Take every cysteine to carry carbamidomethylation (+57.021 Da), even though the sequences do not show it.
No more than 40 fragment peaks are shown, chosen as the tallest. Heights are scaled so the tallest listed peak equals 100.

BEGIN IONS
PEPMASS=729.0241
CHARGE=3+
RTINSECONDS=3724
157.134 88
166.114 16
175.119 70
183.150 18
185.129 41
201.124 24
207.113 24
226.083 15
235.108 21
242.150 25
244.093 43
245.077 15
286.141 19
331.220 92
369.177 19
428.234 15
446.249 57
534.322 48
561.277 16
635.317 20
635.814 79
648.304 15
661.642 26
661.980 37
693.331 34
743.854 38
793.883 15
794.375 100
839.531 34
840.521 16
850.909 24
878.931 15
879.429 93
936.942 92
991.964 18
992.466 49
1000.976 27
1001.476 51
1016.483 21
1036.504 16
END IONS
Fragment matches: 175.119 (y1 +R), 331.220 (y2 +R), 166.114 (y2²⁺), 446.249 (y3 +D), 561.277 (y4 +N[Deamidated]), 648.304 (y5 +S), 635.814 (y11²⁺), 693.331 (y12²⁺ +D), 743.854 (y13²⁺ +T), 794.375 (y14²⁺ +T), 879.429 (y16²⁺ +GL), 936.942 (y17²⁺ +D), 1000.976 (y18²⁺ +Q), 185.129 (b2 +AL), 428.234 (y3-H2O), 991.964 (y18-H2O²⁺), 992.466 (y18-NH3²⁺), 157.134 (a2), 201.124 (IS internal), 242.150 (LQ internal), 244.093 (QD internal), 286.141 (DGL internal), 1001.476 (y18²⁺ M+1)
Candidate: ALQDGLTTDFASGFISN[Deamidated]DRR - 98%
Mods: deamidation on N17
Molecular formula: C93H145N27O34
Backbone bonds with an ion: 12 of 19
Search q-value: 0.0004
Neutral mass: 2184.050 Da
Stretches of unproven order: A1-L2, G5-L6, F10-I15

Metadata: Peptides were produced with trypsin as the protease. Fragmentation: HCD.